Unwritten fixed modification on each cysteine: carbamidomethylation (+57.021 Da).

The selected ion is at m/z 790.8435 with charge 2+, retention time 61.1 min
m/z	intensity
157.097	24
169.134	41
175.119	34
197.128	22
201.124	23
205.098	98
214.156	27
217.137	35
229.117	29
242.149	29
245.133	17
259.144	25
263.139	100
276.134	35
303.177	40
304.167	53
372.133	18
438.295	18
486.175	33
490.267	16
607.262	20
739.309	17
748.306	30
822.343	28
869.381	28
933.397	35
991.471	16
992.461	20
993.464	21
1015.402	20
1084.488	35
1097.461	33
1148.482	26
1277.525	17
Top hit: FGVEGGTGQGGSHM[Oxidation]PF
Probability: 85%
Alternative assignments: something else (confidence 15%)
Modifications: oxidation on M14 | Formula: C68H97N19O23S | Theoretical neutral mass: 1579.6725 Da | Intensity explained: 39% | Cleavages seen: 6 of 15 | Protein: Endoribonuclease L-PSP (Rmet_4773, Q1LDZ1) | Organism: Cupriavidus metallidurans | Precursor neutral mass: 1579.672 Da
Annotation: b2 at 205.098 | y2 at 263.139 | b3 at 304.167 | internal-SHM[Oxidation] at 372.133 | y7 at 748.306 | y9 at 933.397 | y12-CH4SO at 1084.488 | y12 at 1148.482 | y13 at 1277.525

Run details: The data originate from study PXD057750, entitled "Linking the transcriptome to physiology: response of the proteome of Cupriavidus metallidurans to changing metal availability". The specimen is from Cupriavidus metallidurans CH34. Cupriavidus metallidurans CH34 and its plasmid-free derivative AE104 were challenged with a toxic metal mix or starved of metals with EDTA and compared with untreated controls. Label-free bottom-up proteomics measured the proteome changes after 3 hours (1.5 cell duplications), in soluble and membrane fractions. Experimental condition: medium: Tris-buffered mineral salt medium with sodium gluconate. The peptides result from digestion with trypsin. Setup: Orbitrap Exploris 480, HCD.